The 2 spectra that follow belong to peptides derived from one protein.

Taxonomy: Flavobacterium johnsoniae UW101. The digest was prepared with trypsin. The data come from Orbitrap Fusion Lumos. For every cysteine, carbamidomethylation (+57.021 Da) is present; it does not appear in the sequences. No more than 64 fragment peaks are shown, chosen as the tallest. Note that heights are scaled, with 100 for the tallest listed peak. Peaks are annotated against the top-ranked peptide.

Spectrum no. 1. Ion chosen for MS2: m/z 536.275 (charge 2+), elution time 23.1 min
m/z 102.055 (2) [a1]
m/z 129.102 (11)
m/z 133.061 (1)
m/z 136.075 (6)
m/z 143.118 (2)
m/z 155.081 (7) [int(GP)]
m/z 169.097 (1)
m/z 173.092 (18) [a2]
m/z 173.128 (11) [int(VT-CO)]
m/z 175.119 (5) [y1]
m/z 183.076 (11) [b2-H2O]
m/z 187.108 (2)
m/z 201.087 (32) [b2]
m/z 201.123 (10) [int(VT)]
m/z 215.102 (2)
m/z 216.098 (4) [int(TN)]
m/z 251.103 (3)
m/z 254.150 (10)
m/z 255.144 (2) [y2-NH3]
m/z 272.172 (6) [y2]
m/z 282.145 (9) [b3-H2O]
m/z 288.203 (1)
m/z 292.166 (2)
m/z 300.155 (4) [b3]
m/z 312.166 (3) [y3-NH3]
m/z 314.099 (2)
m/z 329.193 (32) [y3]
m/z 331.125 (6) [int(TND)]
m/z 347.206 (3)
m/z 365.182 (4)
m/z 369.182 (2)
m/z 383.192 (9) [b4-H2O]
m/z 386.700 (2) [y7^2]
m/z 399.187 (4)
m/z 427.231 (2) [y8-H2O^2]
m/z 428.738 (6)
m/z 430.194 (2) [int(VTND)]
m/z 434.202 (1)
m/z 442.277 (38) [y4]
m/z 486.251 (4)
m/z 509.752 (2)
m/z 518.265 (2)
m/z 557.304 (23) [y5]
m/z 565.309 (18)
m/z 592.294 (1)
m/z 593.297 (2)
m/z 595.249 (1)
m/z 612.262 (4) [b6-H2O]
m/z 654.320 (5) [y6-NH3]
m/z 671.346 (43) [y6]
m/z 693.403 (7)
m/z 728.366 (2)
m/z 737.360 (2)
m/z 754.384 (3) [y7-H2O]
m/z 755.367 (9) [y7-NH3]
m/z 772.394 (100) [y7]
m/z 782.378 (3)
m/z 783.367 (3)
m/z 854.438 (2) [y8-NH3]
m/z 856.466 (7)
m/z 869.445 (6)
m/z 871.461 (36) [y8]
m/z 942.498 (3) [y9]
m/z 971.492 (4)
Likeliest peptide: EAVTNDIGPR (prob. 99%)

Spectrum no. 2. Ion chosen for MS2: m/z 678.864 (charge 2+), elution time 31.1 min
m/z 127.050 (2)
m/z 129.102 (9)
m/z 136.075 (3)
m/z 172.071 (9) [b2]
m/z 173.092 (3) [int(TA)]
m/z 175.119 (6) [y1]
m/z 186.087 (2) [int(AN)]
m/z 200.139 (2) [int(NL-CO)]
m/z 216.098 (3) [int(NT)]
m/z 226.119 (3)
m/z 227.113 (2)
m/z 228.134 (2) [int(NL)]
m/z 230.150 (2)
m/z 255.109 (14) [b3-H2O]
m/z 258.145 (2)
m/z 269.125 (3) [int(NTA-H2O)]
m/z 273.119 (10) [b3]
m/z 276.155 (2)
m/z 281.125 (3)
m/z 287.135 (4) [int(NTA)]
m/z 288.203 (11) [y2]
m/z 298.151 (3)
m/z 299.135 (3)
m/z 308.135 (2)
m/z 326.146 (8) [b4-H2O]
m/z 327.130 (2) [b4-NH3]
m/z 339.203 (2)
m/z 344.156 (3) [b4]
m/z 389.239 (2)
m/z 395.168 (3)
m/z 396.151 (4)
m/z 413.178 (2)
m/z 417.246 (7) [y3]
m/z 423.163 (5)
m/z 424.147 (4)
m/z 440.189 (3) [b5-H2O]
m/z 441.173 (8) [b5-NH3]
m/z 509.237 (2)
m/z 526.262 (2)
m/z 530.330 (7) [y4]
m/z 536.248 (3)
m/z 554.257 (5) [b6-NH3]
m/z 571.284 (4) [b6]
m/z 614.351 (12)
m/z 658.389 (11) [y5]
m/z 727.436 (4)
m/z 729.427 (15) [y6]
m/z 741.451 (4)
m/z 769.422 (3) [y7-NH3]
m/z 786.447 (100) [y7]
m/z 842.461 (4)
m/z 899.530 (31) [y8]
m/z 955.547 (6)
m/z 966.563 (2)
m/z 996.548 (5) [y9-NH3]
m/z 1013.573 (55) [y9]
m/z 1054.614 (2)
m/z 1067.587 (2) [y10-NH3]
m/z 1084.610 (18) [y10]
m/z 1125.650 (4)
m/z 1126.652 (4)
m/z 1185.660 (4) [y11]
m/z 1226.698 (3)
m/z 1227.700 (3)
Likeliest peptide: GNTANLGAQIELR (prob. 99%)

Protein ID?
Pectin or pectate lyase-like protein Polysaccharide lyase family 1 (Fjoh_2456, A5FH37).

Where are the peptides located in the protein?
GNTANLGAQIELR (103-115), EAVTNDIGPR (354-363).

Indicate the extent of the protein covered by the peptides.
Of the 919 residues in the protein, the peptides cover 23, or 3%.